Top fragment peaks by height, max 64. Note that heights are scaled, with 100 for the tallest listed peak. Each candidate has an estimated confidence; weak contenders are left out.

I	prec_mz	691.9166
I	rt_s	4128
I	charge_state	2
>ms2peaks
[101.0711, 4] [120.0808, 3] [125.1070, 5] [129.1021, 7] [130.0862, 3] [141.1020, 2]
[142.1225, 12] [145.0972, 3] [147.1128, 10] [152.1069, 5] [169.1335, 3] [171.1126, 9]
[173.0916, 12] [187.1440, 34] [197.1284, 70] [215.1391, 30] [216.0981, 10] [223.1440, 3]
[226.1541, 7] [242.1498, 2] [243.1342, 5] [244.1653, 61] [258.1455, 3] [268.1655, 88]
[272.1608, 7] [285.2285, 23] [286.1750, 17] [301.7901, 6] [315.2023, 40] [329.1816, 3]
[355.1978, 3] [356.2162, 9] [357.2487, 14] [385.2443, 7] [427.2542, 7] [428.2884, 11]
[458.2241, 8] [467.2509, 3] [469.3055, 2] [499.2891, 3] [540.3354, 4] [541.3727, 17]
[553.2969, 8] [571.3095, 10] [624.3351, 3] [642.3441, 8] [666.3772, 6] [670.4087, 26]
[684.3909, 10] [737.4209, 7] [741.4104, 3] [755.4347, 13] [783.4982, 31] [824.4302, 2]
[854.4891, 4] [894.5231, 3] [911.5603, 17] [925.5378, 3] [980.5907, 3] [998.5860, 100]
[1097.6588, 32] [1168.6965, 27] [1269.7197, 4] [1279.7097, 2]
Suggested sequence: LTAVSQLELLAPK [99%]
Molecular formula: C63H111N15O19 | Theoretical neutral mass: 1381.8181 Da | Precursor mass error: +0.4 ppm | Backbone bonds with an ion: 11 of 12 | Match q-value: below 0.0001 | Protein match: Spo76 protein (SPO76, Q9UVY6) | Residues: 915-927 | Precursor neutral mass: 1381.819 Da | Stretches of unproven order: L1-T2
Fragment ions:
  101.0711 Q immonium
  129.1021 y1-H2O
  130.0862 y1-NH3
  145.0972 internal TA-CO
  147.1128 y1
  171.1126 internal AV
  173.0916 internal TA
  187.1440 a2
  197.1284 b2-H2O
  215.1391 b2
  216.0981 internal SQ
  226.1541 y2-H2O
  242.1498 internal QL
  243.1342 internal LE
  244.1653 y2
  258.1455 internal AVS
  268.1655 b3-H2O
  272.1608 internal TAV
  286.1750 b3
  315.2023 y3
  329.1816 internal SQL
  356.2162 internal LEL
  357.2487 a4
  385.2443 b4
  427.2542 internal ELLA
  428.2884 y4
  458.2241 internal SQLE
  469.3055 internal LELL
  540.3354 y10-H2O 2+
  541.3727 y5
  670.4087 y6
  783.4982 y7
  894.5231 y8-NH3
  911.5603 y8
  980.5907 y9-H2O
  998.5860 y9
  1097.6588 y10
  1168.6965 y11

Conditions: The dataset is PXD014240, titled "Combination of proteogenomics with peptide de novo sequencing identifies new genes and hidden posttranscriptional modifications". Origin (species): Sordaria macrospora. Experimental condition: strain: R19027 (wild type); genotype: wild type; genome: PRJNA391581; material: mycelium; time: 7 days; medium: BMM liquid medium; method: trypsin digestion, pH 8. enzyme=trypsin.